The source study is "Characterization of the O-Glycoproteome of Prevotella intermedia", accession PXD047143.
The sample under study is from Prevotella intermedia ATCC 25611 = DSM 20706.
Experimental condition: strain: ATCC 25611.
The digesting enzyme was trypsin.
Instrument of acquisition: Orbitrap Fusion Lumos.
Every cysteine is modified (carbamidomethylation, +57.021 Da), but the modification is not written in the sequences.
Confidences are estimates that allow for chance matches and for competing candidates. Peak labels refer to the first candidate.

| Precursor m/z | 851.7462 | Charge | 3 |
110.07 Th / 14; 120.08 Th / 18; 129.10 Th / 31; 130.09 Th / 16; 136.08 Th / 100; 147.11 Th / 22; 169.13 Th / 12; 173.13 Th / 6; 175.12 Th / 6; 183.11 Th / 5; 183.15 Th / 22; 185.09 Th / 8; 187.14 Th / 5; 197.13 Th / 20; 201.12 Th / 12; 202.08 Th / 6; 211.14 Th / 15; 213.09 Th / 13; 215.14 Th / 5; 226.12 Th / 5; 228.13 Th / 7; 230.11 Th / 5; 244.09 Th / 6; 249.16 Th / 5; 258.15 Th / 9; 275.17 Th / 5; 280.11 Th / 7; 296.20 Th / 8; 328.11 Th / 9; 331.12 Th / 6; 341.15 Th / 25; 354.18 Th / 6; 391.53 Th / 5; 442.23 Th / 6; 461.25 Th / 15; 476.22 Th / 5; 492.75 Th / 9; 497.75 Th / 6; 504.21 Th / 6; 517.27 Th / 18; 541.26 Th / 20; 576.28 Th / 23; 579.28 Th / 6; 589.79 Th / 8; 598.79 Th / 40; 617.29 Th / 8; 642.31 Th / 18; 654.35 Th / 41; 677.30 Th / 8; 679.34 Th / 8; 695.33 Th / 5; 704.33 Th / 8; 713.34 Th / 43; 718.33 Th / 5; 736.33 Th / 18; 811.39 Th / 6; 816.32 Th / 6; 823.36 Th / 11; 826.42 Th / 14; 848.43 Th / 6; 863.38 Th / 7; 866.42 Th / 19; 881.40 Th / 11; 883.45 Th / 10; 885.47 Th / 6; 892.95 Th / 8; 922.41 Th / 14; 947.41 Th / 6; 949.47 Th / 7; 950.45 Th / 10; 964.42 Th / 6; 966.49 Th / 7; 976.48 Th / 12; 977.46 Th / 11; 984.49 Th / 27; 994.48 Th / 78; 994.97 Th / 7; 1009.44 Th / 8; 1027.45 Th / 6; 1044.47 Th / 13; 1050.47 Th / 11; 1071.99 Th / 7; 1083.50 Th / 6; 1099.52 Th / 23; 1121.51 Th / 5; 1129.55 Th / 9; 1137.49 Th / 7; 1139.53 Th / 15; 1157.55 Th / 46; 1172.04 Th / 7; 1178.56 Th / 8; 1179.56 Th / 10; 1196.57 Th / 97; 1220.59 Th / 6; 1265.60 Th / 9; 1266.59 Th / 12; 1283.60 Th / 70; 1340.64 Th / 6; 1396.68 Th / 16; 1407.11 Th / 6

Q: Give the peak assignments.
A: 110.07 is H immonium; 129.10 is y1-H2O; 130.09 is y1-NH3; 136.08 is Y immonium; 147.11 is y1; 173.13 is LS-CO internal; 183.11 is LS-H2O internal; 183.15 is a2; 185.09 is SP internal; 187.14 is TI-CO internal; 197.13 is TI-H2O internal; 201.12 is LS internal; 202.08 is SN internal; 211.14 is b2; 213.09 is PD internal; 215.14 is TI internal; 244.09 is NE internal; 258.15 is y2-NH3; 275.17 is y2; 331.12 is SNE internal; 341.15 is NEP internal; 461.25 is y3; 492.75 is y8^2+; 504.21 is PDQY internal; 541.26 is y9-H2O^2+; 576.28 is y4; 589.79 is y10-H2O^2+; 598.79 is y10^2+; 617.29 is PDQYI internal; 642.31 is y11^2+; 654.35 is b6; 695.33 is y5-H2O; 704.33 is PDQYIS internal; 713.34 is y5; 826.42 is y6; 866.42 is b8; 950.45 is y16^2+; 966.49 is y8-H2O; 976.48 is b9-H2O; 977.46 is b9-NH3; 984.49 is y8; 994.48 is b9; 1071.99 is y18^2+; 1099.52 is y9; 1129.55 is a10; 1157.55 is b10; 1172.04 is y20^2+; 1178.56 is y10-H2O; 1179.56 is y10-H2O isotope; 1196.57 is y10; 1220.59 is y21^2+; 1265.60 is y11-H2O; 1283.60 is y11; 1340.64 is b12-NH3; 1396.68 is y12

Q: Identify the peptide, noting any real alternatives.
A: LPLSNEPDQYISPDGTIHDWQK
Estimated confidence: very strong
Alternatives: none in contention

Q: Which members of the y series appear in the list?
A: y1, y2, y3, y4, y5, y6, y8, y9, y10, y11, y12, y16, y18, y20 and y21.

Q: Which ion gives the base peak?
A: m/z 136.08, ion Y immonium, the immonium ion of tyrosine.

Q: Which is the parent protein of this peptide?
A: TonB-dependent receptor (CUC04_01090, A0A2G9IEE7), residues 805 to 826 (not unique: other genes encoding it, 12).